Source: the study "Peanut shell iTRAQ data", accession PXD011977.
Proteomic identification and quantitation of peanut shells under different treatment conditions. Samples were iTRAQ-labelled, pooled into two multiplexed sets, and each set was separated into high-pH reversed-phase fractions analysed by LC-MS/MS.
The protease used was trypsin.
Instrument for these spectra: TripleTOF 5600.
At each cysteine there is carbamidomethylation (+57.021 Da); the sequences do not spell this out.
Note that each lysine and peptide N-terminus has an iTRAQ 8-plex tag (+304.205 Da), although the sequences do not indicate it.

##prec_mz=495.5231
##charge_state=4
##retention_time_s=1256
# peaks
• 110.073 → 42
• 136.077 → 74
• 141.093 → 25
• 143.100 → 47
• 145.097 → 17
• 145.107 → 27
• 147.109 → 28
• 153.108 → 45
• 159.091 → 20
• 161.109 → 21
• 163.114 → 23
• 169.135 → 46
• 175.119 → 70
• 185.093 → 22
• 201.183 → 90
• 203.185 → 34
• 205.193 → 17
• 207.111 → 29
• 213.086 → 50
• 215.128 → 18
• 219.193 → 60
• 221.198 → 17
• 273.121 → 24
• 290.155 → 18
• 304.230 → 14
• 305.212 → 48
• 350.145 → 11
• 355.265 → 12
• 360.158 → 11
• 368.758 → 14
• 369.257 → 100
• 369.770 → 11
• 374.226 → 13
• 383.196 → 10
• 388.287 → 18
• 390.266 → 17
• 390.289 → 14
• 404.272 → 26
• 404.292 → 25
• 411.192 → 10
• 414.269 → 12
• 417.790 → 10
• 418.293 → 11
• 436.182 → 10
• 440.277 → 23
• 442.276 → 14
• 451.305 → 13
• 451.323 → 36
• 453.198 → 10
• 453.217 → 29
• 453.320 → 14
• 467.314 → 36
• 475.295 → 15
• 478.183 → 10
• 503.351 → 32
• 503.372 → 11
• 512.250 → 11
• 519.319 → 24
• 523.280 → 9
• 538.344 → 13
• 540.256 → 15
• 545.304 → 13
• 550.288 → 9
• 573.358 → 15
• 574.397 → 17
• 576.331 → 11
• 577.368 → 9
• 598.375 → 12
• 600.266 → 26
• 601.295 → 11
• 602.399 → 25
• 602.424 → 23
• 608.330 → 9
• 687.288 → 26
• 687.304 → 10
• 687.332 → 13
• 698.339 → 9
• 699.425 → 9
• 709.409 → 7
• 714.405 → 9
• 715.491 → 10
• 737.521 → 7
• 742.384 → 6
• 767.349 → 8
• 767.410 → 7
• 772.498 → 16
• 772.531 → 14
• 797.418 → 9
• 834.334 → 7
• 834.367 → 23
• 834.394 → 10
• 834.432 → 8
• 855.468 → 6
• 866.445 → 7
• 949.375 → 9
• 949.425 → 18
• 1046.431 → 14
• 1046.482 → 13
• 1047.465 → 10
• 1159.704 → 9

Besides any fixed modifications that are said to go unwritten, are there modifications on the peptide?
No, none.

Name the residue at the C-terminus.
It is arginine (R).

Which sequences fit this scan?
- KPVPDFSFYDR (0.99)

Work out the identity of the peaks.
  175.119 y1 +R
  453.217 y3 +YD
  600.266 y4 +F
  687.304 y5 +S
  834.367 y6 +F
  1046.431 y8 +PD
  737.521 b1 +K
  369.257 b1 2+
  417.790 b2 2+ +P
  467.314 b3 2+ +V
  573.358 b5 2+ +PD
  273.121 y2-NH3
  436.182 y3-NH3
  136.077 imm Y
  305.212 tag ion

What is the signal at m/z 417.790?
The ion b2 2+ accounts for m/z 417.790: the first 2 residues (KP), charge 2+.

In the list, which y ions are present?
y1, y3, y4, y5, y6 and y8.